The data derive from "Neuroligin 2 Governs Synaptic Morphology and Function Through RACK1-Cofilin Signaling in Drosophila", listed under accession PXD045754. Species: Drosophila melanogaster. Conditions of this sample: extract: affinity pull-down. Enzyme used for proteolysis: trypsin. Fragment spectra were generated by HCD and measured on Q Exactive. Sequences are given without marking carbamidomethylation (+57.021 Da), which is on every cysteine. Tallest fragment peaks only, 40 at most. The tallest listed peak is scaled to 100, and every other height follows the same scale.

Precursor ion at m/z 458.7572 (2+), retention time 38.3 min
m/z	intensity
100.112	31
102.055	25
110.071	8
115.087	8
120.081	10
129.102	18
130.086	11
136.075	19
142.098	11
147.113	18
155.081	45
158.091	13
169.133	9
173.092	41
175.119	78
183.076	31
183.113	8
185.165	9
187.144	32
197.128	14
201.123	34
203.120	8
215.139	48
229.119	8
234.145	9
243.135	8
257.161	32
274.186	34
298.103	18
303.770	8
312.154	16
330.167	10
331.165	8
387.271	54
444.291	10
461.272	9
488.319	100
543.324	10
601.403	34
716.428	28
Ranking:
1) EADLTIVR (very high)
Formula: C39H69N11O14 | Theoretical neutral mass: 915.5025 Da | Explained intensity: 70% | Bond coverage: 6 of 7 | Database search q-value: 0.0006 | Precursor neutral mass: 915.500 Da | Stretches of unproven order: E1-A2
Peak assignments: a1+ 102.055, y1-NH3+ 158.091, a2+ 173.092, y1+ 175.119, b2-H2O+ 183.076, internal LT-CO 187.144, internal LT-H2O 197.128, internal DL-CO 201.123, internal LT 215.139, internal DL 229.119, y2-NH3+ 257.161, y2+ 274.186, b3-H2O+ 298.103, internal DLT-H2O 312.154, internal DLT 330.167, y3+ 387.271, y4+ 488.319, y5+ 601.403, y6+ 716.428